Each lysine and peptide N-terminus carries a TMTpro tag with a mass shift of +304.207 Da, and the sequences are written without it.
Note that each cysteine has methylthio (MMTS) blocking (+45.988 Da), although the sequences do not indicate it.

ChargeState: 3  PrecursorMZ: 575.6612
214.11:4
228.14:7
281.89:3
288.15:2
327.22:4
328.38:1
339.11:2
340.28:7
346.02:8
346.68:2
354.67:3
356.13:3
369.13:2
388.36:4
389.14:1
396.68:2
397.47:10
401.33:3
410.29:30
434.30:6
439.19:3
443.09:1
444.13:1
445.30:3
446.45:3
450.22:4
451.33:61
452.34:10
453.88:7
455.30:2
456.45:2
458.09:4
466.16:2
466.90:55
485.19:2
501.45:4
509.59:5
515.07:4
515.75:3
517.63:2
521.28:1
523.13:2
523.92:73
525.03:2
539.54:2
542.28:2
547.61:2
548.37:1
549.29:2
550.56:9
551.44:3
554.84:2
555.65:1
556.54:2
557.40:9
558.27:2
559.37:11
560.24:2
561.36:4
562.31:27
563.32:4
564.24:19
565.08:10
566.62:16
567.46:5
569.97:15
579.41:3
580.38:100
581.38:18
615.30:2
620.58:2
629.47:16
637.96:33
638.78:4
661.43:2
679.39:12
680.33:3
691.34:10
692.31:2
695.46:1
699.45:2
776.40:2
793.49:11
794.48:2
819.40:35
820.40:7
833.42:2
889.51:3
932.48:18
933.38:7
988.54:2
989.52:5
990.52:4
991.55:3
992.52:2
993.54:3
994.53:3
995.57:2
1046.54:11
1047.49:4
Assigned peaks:
* 451.33 = y1
* 580.38 = y2
* 679.39 = y3
* 793.49 = y4
* 397.47 = y4²⁺
* 453.88 = y5²⁺
* 562.31 = b2
* 691.34 = b3
* 819.40 = b4
* 410.29 = b4²⁺
* 932.48 = b5
* 466.90 = b5²⁺
* 1046.54 = b6
* 523.92 = b6²⁺
* 637.96 = b8²⁺
* 564.24 = b7-H2O²⁺
* 569.97 = p-H2O³⁺
* 452.34 = y1 isotope
* 581.38 = y2 isotope
* 680.33 = y3 isotope
* 692.31 = b3 isotope
* 794.48 = y4 isotope
* 820.40 = b4 isotope
* 933.38 = b5 isotope
* 1047.49 = b6 isotope
Putative peptide: EQEQLNVEK, firm, 99%
Modified residues: only the fixed ones | Calculated monoisotopic mass: 1723.9602 Da | Error: +0.9 ppm | Share of listed intensity explained: 68% | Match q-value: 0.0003 | Protein match: Thyroid receptor-interacting protein 11 (TRIP11, Q15643) | Residues whose order the peaks leave open: E1-Q2

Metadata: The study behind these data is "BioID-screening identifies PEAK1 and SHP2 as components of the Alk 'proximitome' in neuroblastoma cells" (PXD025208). The sample under study is from Homo sapiens. Conditions of this sample: strain: neuroblastoma cell line expressing inducible ALK-BirA*; material: cells; extract: streptavidin pull-down of biotinylated proteins. Digestion: trypsin. MS/MS on Orbitrap Fusion Lumos, fragmentation by CID. Low-resolution MS/MS; allow 0.5 m/z on fragment masses.